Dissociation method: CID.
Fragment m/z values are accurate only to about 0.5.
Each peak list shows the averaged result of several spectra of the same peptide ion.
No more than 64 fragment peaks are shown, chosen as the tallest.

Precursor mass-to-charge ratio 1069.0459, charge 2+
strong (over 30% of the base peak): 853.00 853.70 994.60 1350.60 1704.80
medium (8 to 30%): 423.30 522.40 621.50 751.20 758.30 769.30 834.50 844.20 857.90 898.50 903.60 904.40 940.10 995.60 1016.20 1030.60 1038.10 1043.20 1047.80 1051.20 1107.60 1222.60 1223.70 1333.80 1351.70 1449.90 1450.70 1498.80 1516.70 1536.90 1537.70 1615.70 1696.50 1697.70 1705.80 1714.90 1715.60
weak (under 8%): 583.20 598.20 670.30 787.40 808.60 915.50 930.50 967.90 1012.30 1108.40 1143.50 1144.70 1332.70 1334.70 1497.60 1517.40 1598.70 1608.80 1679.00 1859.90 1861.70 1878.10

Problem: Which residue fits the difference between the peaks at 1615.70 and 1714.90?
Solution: Here the gap is 99.20, a match for valine (V) with its residue mass of 99.07.

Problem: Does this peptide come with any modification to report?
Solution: Yes: carbamidomethylation on C12.

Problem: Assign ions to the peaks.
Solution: 853.00 y15(2+); 1350.60 y11; 994.60 y8; 1704.80 y15; 1222.60 y10; 1536.90 y13; 903.60 y16(2+); 1351.70 y11+i; 423.30 y3; 769.30 b8-H2O or y13(2+); 1714.90 b16; 1449.90 y12; 1107.60 y9; 522.40 y4; 995.60 y8+i; 1705.80 y15+i; 1615.70 b15; 621.50 y5; 1223.70 y10+i; 844.20 y15-H2O(2+); 834.50 y7; 1030.60 b10; 898.50 b9-NH3; 1333.80 y11-NH3; 1498.80 b14-H2O; 1516.70 b14; 967.90 y17(2+); 787.40 b8; 670.30 b7-H2O; 1332.70 y11-H2O; 1143.50 b11; 1878.10 b17; 1859.90 b17-H2O; 1108.40 y9+i; 1598.70 b15-NH3; 915.50 b9; 1334.70 y11-NH3+i; 583.20 b6-H2O; 1144.70 b11+i; 1012.30 b10-H2O

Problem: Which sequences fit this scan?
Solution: TTETPASVQDIC(+57.02)NVVVYLK - almost certain, 99%

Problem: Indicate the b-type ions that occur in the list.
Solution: b8, b9, b10, b11, b14, b15, b16 and b17.

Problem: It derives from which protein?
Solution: Uncharacterized cyclin-L1-like protein C1296.05c (SPAC1296.05c, O94612), residues 84 to 102.

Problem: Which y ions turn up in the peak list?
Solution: y3, y4, y5, y7, y8, y9, y10, y11, y12, y13, y15, y16 and y17.

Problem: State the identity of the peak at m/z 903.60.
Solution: The peak at m/z 903.60 is y16(2+): the last 16 residues (TPASVQDICNVVVYLK), charge 2+.